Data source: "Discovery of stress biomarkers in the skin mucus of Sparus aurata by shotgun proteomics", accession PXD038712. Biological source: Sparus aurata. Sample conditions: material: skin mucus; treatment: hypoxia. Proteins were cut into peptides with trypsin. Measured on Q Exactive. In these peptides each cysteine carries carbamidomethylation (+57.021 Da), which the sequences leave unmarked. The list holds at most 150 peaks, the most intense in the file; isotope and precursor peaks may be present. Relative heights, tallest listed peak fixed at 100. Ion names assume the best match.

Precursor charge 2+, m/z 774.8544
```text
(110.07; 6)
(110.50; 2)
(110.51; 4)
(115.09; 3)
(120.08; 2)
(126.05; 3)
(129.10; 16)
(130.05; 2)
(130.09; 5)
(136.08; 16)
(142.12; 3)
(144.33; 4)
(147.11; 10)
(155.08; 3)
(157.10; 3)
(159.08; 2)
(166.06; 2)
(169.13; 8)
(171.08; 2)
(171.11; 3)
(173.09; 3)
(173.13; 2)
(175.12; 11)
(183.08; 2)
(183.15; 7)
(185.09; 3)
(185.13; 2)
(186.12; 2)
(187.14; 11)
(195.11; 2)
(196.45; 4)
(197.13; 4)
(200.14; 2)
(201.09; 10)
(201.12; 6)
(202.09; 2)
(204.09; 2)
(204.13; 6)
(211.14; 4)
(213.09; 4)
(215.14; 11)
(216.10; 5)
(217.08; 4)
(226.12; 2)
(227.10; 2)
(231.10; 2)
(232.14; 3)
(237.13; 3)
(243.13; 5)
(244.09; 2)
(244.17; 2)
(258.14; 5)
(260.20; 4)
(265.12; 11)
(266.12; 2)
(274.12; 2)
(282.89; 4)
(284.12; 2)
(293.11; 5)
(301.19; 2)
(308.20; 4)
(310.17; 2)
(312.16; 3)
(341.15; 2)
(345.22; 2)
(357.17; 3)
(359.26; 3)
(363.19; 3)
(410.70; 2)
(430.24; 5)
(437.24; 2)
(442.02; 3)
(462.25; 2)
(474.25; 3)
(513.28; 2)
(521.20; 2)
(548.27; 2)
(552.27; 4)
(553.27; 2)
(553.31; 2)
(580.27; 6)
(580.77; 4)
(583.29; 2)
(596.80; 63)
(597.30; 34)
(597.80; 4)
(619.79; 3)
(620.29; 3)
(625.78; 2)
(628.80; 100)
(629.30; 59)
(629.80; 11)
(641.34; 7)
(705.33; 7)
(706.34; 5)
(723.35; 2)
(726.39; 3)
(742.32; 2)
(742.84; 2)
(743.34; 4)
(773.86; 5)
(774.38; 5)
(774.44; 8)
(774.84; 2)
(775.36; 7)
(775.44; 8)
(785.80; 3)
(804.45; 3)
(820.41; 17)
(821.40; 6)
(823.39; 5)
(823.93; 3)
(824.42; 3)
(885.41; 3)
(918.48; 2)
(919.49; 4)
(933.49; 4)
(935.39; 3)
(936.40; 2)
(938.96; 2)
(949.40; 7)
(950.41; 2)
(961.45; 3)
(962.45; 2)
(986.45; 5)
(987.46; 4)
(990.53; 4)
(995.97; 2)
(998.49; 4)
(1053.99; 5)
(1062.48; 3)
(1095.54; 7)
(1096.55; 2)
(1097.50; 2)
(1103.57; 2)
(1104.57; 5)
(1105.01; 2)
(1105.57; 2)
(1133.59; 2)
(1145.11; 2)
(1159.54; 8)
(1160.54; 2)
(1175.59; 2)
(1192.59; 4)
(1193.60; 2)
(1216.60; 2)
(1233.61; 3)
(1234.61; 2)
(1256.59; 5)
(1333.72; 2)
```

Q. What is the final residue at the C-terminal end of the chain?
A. R = arginine.

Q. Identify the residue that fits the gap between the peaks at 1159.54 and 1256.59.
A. Here the gap is 97.05, a match for proline (P) with its residue mass of 97.05.

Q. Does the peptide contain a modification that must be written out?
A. Yes: oxidation on M10.

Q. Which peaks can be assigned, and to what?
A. 175.12 y1 +R | 430.24 y4 +PSA | 705.33 y7 +GAM[+15.9949] | 949.40 y9 +ED | 1062.48 y10 +I | 1159.54 y11 +P | 580.27 y11^2 | 1256.59 y12 +P | 628.80 y12^2 | 293.11 b2 +YE | 513.28 y5-64 | 641.34 y7-64 | 885.41 y9-64 | 998.49 y10-64 | 1095.54 y11-64 | 548.27 y11-64^2 | 1192.59 y12-64 | 596.80 y12-64^2 | 619.79 y12-18^2 | 265.12 a2 | 244.09 int(DGA) | 308.20 int(PPI) | 437.24 int(EPPI) | 552.27 int(PPIED) | 136.08 Y immonium | 266.12 a2 iso1 | 553.27 int(PPIED) iso1 | 580.77 y11^2 iso1 | 597.30 y12-64^2 iso1 | 597.80 y12-64^2 iso2 | 620.29 y12-18^2 iso1 | 629.30 y12^2 iso1 | 629.80 y12^2 iso2 | 706.34 y7 iso1 | 950.41 y9 iso1 | 1096.55 y11-64 iso1 | 1160.54 y11 iso1 | 1193.60 y12-64 iso1

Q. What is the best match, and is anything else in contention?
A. YEPPIEDGAM[+15.9949]PSAR (very strong, 99%)

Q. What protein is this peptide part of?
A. F-actin-capping protein subunit beta (CAPZB, A0A671TJJ0), residues 87 to 100.

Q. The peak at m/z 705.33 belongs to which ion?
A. The signal at m/z 705.33 corresponds to y7, namely the last 7 residues (GAMPSAR), charge 1+.